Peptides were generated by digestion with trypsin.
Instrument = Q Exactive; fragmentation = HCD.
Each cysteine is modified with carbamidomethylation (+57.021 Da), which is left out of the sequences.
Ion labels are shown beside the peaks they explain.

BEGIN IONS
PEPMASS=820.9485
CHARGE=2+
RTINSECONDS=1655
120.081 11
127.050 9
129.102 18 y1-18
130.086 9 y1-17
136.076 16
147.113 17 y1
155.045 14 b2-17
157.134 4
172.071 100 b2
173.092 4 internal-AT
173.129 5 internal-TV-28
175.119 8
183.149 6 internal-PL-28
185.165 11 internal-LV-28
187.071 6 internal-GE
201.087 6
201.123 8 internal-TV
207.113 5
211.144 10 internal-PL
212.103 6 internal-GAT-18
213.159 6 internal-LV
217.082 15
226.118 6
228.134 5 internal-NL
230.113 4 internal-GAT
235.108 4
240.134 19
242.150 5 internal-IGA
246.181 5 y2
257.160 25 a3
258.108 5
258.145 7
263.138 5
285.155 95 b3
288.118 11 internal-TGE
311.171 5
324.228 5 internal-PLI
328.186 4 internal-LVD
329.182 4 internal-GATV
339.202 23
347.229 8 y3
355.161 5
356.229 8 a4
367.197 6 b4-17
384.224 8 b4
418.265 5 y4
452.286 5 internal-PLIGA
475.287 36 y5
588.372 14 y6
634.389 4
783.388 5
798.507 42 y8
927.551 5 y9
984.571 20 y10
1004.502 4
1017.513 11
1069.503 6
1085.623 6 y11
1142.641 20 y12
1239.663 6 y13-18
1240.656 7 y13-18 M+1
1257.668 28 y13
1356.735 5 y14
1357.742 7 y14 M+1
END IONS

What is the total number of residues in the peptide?
A total of 17 residues.

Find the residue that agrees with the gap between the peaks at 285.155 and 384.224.
A residue mass of 99.068, that of valine (V), matches the observed gap of 99.069.

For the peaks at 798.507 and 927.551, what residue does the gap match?
The residue mass of glutamate (E) is 129.043, which matches the gap of 129.044.

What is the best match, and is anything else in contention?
{"GNLVDGTGEPLIGATVK": "99%"}

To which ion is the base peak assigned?
The signal at m/z 172.071 is annotated b2: the first 2 residues (GN), charge 1+.

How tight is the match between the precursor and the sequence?
The m/z should be 820.9463 in theory, so the error is +2.6 ppm.

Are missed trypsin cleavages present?
No site was missed.

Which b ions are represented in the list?
b2, b3 and b4.